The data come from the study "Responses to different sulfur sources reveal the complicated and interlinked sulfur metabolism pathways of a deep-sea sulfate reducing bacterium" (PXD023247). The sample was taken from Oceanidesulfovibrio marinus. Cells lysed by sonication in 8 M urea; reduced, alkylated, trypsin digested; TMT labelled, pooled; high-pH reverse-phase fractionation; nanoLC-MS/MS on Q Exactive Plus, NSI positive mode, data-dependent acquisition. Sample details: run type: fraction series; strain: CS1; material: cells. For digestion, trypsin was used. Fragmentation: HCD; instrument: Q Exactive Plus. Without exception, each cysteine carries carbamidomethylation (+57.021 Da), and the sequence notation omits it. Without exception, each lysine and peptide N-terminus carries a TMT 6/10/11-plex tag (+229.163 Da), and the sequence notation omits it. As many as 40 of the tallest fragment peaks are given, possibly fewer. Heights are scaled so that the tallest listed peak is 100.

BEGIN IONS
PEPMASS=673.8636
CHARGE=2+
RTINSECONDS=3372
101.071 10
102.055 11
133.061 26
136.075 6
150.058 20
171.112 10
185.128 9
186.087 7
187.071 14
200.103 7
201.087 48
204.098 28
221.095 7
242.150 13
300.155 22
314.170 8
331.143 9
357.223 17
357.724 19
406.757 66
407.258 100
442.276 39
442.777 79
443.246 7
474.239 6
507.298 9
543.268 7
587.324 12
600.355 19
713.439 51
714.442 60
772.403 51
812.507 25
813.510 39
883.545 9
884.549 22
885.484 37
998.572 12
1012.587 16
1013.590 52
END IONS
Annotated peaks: 772.403 is b5, 885.484 is b6, 150.058 is y1, 587.324 is b3, 998.572 is b7, 102.055 is imm E, 101.071 is imm Q, 331.143 is y3-H2O, 221.095 is y2, 474.239 is b2
Match: DEIGQLLQAM, 90%
Modifications: only the fixed ones
Calculated monoisotopic mass: 1345.7114 Da
Precursor mass error: +0.9 ppm
Bonds covered: 7 of 9
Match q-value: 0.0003
Observed mass: 1345.713 Da
Cleavage: one end was not made by the enzyme
Order not shown by the fragments: D1-E2, G4-Q5